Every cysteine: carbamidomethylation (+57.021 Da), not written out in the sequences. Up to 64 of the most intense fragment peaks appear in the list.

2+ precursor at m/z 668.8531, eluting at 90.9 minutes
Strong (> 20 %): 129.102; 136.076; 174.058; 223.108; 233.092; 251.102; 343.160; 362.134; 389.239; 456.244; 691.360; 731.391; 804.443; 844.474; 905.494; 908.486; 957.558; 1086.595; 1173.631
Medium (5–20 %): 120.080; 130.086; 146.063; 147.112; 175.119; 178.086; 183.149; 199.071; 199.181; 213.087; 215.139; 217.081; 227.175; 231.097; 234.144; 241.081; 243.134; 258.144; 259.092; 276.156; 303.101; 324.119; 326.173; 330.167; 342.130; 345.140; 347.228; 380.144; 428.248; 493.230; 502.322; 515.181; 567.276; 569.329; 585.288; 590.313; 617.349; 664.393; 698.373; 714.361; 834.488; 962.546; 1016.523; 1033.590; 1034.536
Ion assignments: 147.112 y1, 276.156 y2, 389.239 y3, 502.322 y4, 617.349 y5, 731.391 y6, 844.474 y7, 957.558 y8, 1086.595 y9, 1173.631 y10, 251.102 b2, 380.144 b3, 493.230 b4, 129.102 y1-H2O, 130.086 y1-NH3, 258.144 y2-H2O, 714.361 y6-NH3, 233.092 b2-H2O, 362.134 b3-H2O, 223.108 a2, 199.071 int. SE-H2O, 199.181 int. LL-CO, 215.139 int. EL-CO, 217.081 int. SE, 227.175 int. LL, 243.134 int. EL, 330.167 int. SEL, 343.160 int. LND, 456.244 int. LLND, 136.076 imm. Y
Best hit: YSELLNDILEK - 99%
Monoisotopic mass: 1335.6922 Da
Mass error: -0.4 ppm
Bond coverage: 10 of 10
Protein match: DUF4776 domain-containing protein (g.28630, A0A1B6FYN2)
Position in protein: 7-17
Order taken from the database: none

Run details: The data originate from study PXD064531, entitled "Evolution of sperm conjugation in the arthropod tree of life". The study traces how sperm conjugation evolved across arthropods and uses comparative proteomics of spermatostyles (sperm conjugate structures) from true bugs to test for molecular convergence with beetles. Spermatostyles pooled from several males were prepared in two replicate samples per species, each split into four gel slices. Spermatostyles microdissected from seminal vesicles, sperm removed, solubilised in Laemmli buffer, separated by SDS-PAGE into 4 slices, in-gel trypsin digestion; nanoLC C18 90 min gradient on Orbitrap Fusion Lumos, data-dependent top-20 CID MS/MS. Conditions of this sample: organism: Cuerna striata; material: spermatostyles (pooled from several males); extract: SDS-PAGE gel slice, in-gel tryptic digest; fraction: gel slice 4. The proteins underwent trypsin digestion. Note that the instrument was Orbitrap Fusion Lumos.